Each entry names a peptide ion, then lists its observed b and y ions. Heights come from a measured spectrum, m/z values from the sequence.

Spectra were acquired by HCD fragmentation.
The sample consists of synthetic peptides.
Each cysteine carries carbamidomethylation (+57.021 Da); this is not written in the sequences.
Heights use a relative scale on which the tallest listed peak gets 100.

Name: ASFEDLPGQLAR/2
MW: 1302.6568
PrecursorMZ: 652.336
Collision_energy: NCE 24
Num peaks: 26
159.076 2 b2
175.119 2 y1
246.156 3 y2
306.145 2 b3
321.190 1 y6(2+)
359.240 3 y3
377.732 1 y7(2+)
435.187 5 b4
487.299 1 y4
499.767 1 y9(2+)
544.320 5 y5
550.214 9 b5
573.301 8 y10(2+)
616.817 1 y11(2+)
641.373 100 y6
663.298 11 b6
754.457 11 y7
760.351 1 b7
817.373 1 b8
869.484 19 y8
945.431 1 b9
998.527 10 y9
1058.515 1 b10
1129.552 1 b11
1145.595 2 y10
1232.627 1 y11

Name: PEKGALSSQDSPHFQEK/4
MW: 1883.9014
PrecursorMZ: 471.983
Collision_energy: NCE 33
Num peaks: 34
147.113 56 y1
227.103 41 b2
230.119 4 y5(3+)
242.132 7 b5(2+)
276.155 43 y2
298.674 37 b6(2+)
342.190 15 b7(2+)
344.674 44 y5(2+)
355.198 32 b3
385.706 7 b8(2+)
393.201 71 y6(2+)
401.519 9 y10(3+)
404.214 28 y3
412.219 14 b4
436.717 44 y7(2+)
468.225 12 y12(3+)
483.256 45 b5
494.230 52 y8(2+)
507.249 26 b10(2+)
551.282 84 y4
553.609 9 y15(3+)
558.259 39 y9(2+)
596.340 33 b6
601.775 93 y10(2+)
645.291 86 y11(2+)
683.372 13 b7
688.341 44 y5
701.833 9 y12(2+)
765.863 5 y14(2+)
770.404 8 b8
785.394 100 y6
872.426 46 y7
987.453 67 y8
1115.512 5 y9

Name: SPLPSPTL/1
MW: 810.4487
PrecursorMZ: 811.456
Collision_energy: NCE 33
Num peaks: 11
185.092 18 b2
233.150 7 y2
298.176 18 b3
330.202 100 y3
395.229 9 b4
417.234 17 y4
482.261 14 b5
514.287 73 y5
579.314 1 b6
627.371 8 y6
724.424 2 y7

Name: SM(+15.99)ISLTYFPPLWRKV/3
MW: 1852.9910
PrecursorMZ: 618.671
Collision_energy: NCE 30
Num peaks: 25
118.086 1 y1
235.075 51 b2
246.181 1 y2
348.159 9 b3
399.753 14 y6(2+)
402.282 2 y3
435.191 4 b4
448.279 100 y7(2+)
521.813 8 y8(2+)
548.275 2 b5
588.362 7 y4
603.345 2 y9(2+)
649.323 4 b6
653.869 8 y10(2+)
701.446 4 y5
710.411 4 y11(2+)
753.927 20 y12(2+)
798.498 51 y6
810.469 21 y13(2+)
812.386 5 b7
895.551 86 y7
959.454 2 b8
1042.620 14 y8
1205.683 5 y9
1306.731 2 y10

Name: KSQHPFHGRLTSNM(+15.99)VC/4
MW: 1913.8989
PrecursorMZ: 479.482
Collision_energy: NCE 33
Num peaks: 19
179.048 100 y1
216.134 1 b2
241.130 1 b4(2+)
278.117 7 y2
344.193 2 b3
363.190 2 b6(2+)
430.567 1 b11(3+)
431.720 2 b7(2+)
459.578 8 b12(3+)
481.252 23 b4
497.592 73 b13(3+)
538.281 3 b9(2+)
546.604 8 b14(3+)
645.347 2 b11(2+)
688.863 13 b12(2+)
725.373 3 b6
745.884 92 b13(2+)
819.402 9 b14(2+)
862.432 1 b7

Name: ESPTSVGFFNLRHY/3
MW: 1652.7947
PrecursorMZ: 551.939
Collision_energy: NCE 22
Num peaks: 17
182.081 4 y1
217.082 12 b2
319.140 1 y2
351.688 1 y5(2+)
425.222 5 y6(2+)
475.241 3 y3
498.756 5 y7(2+)
527.267 92 y8(2+)
576.801 44 y9(2+)
588.325 1 y4
620.317 57 y10(2+)
670.841 38 y11(2+)
702.368 3 y5
719.367 100 y12(2+)
762.883 3 y13(2+)
849.437 3 y6
1053.526 1 y8